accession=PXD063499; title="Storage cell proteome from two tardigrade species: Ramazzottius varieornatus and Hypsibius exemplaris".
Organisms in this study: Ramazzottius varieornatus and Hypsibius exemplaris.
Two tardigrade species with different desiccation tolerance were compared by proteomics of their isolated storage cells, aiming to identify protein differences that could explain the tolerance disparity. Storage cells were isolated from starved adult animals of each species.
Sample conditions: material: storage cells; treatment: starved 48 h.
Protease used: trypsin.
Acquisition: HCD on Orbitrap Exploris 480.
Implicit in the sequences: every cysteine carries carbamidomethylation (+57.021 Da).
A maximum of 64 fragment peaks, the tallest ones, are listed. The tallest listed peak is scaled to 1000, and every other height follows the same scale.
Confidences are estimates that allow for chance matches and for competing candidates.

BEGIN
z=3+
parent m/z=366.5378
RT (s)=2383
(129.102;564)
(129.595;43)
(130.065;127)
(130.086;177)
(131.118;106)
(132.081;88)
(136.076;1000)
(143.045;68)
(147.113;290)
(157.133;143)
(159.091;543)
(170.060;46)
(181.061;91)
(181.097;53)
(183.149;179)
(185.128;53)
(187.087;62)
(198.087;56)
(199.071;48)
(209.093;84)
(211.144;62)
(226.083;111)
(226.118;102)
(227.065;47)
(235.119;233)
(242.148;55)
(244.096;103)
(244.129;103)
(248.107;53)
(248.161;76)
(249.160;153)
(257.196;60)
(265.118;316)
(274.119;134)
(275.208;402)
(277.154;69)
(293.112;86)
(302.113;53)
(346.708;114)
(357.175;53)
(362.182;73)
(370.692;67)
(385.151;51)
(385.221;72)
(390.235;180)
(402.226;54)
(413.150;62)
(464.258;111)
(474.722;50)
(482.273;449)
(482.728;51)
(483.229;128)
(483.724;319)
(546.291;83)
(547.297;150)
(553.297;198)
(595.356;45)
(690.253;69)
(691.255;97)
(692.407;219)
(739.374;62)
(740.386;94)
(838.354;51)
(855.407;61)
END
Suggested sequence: IYEPLPHTK
Reliability: almost certain
Monoisotopic mass: 1096.5917 Da
Error: -0.1 ppm
Explained intensity: 38%
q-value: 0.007
From protein: Cystatin domain-containing protein (RvY_11235-1, A0A1D1VFF2)
Location: 115-123
Protein's organism: Ramazzottius varieornatus
Neutral mass: 1096.592 Da
Order not shown by the fragments: I1-Y2
Marked peaks: 129.102 y1-H2O; 130.086 y1-NH3; 136.076 Imm-Y; 147.113 y1; 248.161 y2; 249.160 a2; 277.154 b2; 346.708 y6++; 385.221 y3; 402.226 y7-H2O++; 464.258 y4-H2O; 482.273 y4; 595.356 y5; 692.407 y6